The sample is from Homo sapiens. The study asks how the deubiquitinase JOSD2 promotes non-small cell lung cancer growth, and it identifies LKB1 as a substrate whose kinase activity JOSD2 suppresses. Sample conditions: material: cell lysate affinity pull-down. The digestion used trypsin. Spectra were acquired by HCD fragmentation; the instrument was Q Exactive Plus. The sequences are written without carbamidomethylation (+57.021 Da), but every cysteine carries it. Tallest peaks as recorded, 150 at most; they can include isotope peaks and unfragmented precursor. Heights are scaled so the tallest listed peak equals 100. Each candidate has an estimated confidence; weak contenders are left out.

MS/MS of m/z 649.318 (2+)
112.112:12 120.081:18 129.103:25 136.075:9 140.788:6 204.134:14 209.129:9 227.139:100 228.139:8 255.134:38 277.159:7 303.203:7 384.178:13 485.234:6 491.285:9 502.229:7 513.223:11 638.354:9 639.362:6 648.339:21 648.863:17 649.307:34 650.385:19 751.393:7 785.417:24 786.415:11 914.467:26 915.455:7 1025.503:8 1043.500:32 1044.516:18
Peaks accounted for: {"204.134": "y2", "303.203": "y3", "491.285": "y5", "638.354": "y6", "785.417": "y7", "914.467": "y8", "1043.500": "y9", "255.134": "b2", "384.178": "b3", "513.223": "b4", "129.103": "y1-H2O", "1025.503": "y9-H2O", "227.139": "a2", "120.081": "Imm-F", "639.362": "y6 13C", "786.415": "y7 13C"}
Candidate: [Delta:H(2)C(2)]-DLEEFFSTVGK
Estimated confidence: 85%
Alternative assignments: n/a
Monoisotopic mass: 1296.6238 Da; Intensity explained: 65%; Bond coverage: 7 of 10; Protein match: RNA-binding protein 39 (RBM39, Q14498); Position in protein: 168-178; Protein's organism: Homo sapiens; Measured neutral mass: 1296.621 Da; Residues the ladder does not order: D1-L2, S7-T8, G10-K11